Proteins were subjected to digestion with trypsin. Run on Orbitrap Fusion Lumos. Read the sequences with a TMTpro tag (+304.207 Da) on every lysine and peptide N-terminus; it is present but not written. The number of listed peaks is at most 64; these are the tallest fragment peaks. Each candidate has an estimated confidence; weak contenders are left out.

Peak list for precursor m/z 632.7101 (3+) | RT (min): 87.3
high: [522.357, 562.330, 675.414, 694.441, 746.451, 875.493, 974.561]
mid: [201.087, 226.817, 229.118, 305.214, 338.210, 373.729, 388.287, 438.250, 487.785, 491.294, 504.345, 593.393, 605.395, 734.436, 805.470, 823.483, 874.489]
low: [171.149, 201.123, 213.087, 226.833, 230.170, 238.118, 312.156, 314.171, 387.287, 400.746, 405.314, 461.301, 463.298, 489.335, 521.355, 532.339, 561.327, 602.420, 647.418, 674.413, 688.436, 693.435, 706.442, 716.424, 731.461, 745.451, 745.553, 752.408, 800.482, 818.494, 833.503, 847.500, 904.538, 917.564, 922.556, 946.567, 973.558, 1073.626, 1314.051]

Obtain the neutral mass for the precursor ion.
The neutral mass is 1895.108 Da, from (m/z − 1.00728) × 3.

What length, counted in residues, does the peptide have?
Peptide length = 12 residues.

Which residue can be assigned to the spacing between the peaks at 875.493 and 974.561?
The gap is 99.068, which matches valine (V), residue mass 99.068.

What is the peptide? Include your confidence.
WALAEVVETAKA, probability 0.99

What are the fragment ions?
- 875.493: b5+
- 675.414: b3+
- 746.451: b4+
- 522.357: y2+
- 974.561: b6+
- 562.330: b2+
- 694.441: y4+
- 593.393: y3+
- 823.483: y5+
- 305.214: tag ion
- 605.395: int TAK
- 491.294: b1+
- 201.087: int AE
- 734.436: int ETAK
- 229.118: int EV
- 504.345: y2-H2O+
- 805.470: y5-H2O+
- 847.500: a5+
- 922.556: y6+
- 201.123: int EV-CO
- 1073.626: b7+
- 946.567: a6+
- 314.171: int LAE
- 647.418: a3+
- 904.538: y6-H2O+
- 463.298: a1+
Probable co-eluting peptide: IALESVLLGDKE, 3+, precursor 632.38. Ions: b2+ 489.335, b3+ 602.420, b4+ 731.461, y4+ 752.408, b5+ 818.494, b6+ 917.564